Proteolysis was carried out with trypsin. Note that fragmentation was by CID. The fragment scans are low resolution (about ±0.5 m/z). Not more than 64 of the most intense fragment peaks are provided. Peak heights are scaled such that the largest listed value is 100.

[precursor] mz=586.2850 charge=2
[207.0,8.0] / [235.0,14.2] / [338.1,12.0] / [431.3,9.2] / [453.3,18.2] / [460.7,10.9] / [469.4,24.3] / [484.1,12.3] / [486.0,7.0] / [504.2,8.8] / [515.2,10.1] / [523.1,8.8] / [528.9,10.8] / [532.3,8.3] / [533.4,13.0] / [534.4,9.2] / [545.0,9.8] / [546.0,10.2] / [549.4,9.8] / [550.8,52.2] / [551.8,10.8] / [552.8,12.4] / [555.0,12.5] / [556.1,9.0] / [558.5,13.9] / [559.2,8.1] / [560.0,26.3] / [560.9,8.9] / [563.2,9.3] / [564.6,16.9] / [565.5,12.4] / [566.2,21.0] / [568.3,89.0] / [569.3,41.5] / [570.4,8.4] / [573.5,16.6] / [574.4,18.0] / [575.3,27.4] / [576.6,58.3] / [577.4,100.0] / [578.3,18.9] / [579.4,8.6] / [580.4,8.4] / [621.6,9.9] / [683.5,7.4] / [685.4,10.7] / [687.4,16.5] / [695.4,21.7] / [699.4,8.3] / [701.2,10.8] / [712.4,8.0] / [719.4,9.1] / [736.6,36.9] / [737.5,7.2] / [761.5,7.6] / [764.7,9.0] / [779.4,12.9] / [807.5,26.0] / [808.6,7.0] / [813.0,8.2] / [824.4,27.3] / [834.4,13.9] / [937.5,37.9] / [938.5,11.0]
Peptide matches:
1. AYLEELDYR, probability 0.99
PTMs: none; Chemical formula: C53H78N12O18; Calculated mass: 1170.5557 Da; Explained intensity: 34%; Residues the ladder does not order: Y8-R9
Ion assignments: 207.0 [a2], 235.0 [b2], 338.1 [y2], 453.3 [y3], 469.4 [y7^2+], 550.8 [y8^2+], 566.2 [y4], 577.4 [precursor-H2O^2+], 695.4 [y5], 701.2 [b6-H2O], 719.4 [b6], 824.4 [y6], 834.4 [b7], 937.5 [y7], 938.5 [y7 isotope]